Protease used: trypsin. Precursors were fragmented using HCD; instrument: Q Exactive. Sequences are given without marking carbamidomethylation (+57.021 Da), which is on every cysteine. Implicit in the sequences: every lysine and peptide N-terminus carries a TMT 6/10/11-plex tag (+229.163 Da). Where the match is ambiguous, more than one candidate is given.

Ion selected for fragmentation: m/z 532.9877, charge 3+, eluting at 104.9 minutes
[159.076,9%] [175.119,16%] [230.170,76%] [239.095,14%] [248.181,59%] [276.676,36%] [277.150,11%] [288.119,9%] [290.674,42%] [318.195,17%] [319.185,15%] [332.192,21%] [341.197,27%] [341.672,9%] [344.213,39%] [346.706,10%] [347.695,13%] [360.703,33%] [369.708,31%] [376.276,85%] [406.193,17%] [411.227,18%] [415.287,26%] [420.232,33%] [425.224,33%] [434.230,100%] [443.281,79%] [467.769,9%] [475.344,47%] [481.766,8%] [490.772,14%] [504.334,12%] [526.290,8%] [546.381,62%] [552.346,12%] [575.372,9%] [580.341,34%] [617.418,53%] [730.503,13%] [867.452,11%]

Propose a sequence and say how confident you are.
NVHTGELAAVK 0.99

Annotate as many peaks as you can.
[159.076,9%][int. TG] [175.119,16%][none] [230.170,76%][intact tag] [239.095,14%][none] [248.181,59%][none] [276.676,36%][none] [277.150,11%][none] [288.119,9%][int. TGE] [290.674,42%][b3(2+)] [318.195,17%][none] [319.185,15%][none] [332.192,21%][b4-H2O(2+)] [341.197,27%][b4(2+)] [341.672,9%][none] [344.213,39%][b1] [346.706,10%][none] [347.695,13%][none] [360.703,33%][b5-H2O(2+)] [369.708,31%][b5(2+)] [376.276,85%][y1] [406.193,17%][none] [411.227,18%][none] [415.287,26%][a2] [420.232,33%][none] [425.224,33%][b6-H2O(2+)] [434.230,100%][b6(2+)] [443.281,79%][b2] [467.769,9%][none] [475.344,47%][y2] [481.766,8%][b7-H2O(2+)] [490.772,14%][b7(2+)] [504.334,12%][none] [526.290,8%][b8(2+)] [546.381,62%][y3] [552.346,12%][a3] [575.372,9%][none] [580.341,34%][b3] [617.418,53%][y4] [730.503,13%][y5] [867.452,11%][b6]

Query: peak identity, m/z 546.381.
The identity of the m/z 546.381 peak is y3: the last 3 residues (AVK), charge 1+.

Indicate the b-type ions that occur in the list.
b1, b2, b3, b4, b5, b6, b7 and b8.

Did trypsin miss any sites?
No, none.

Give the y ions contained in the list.
y1, y2, y3, y4 and y5.